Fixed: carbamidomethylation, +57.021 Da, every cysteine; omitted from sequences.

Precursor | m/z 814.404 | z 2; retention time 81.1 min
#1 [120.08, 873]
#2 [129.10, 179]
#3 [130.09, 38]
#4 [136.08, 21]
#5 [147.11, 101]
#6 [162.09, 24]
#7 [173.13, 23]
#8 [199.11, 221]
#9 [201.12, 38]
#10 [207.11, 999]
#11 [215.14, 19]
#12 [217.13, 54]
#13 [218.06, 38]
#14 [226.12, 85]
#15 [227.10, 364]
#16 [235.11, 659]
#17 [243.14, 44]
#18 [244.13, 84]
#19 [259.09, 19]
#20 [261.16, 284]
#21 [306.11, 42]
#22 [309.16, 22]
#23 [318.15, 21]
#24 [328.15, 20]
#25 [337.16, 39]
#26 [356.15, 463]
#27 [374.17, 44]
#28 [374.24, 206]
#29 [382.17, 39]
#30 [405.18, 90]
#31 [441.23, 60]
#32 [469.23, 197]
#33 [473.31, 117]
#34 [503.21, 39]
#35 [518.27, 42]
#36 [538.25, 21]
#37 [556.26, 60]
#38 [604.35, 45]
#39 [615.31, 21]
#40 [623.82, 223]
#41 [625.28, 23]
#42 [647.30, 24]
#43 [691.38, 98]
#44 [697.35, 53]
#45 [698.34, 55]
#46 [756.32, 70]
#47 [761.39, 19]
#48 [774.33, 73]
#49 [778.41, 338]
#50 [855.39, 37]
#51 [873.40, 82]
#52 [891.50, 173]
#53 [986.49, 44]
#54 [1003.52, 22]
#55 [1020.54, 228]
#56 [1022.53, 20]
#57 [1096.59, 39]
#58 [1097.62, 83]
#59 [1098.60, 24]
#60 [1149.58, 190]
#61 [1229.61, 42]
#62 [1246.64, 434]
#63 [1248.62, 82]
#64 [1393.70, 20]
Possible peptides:
1. SFFPEEISSMVLNK, high
Mods: none
Monoisotopic mass: 1626.7963 Da
Intensity explained: 86%
Bond coverage: 12 of 13
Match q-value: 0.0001
Protein match: Heat shock protein 70 (DPMN_076441, A0A9D3YM93)
Position in protein: 113-126
Order not fixed by the main ion series: S1-F2
Labelled peaks: 147.11 y1 +K, 261.16 y2 +N, 374.24 y3 +L, 473.31 y4 +V, 604.35 y5 +M, 691.38 y6 +S, 778.41 y7 +S, 891.50 y8 +I, 1020.54 y9 +E, 1149.58 y10 +E, 1246.64 y11 +P, 623.82 y11(2+), 1393.70 y12 +F, 697.35 y12(2+), 235.11 b2 +SF, 382.17 b3 +F, 129.10 y1-H2O, 130.09 y1-NH3, 244.13 y2-NH3, 761.39 y7-NH3, 1003.52 y9-NH3, 1229.61 y11-NH3, 615.31 y11-NH3(2+), 207.11 a2, 173.13 int. IS-CO, 199.11 int. PE-CO, 201.12 int. IS, 215.14 int. EI-CO, 227.10 int. PE, 243.14 int. EI, 259.09 int. EE, 306.11 int. SSM, 318.15 int. SMV, 356.15 int. PEE, 374.17 int. FPE, 405.18 int. SSMV, 469.23 int. PEEI, 556.26 int. PEEIS, 120.08 imm F

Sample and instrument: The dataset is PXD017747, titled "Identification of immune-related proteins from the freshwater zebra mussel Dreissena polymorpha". Taxon: Dreissena polymorpha. The peptides result from digestion with trypsin. Measured on Q Exactive HF.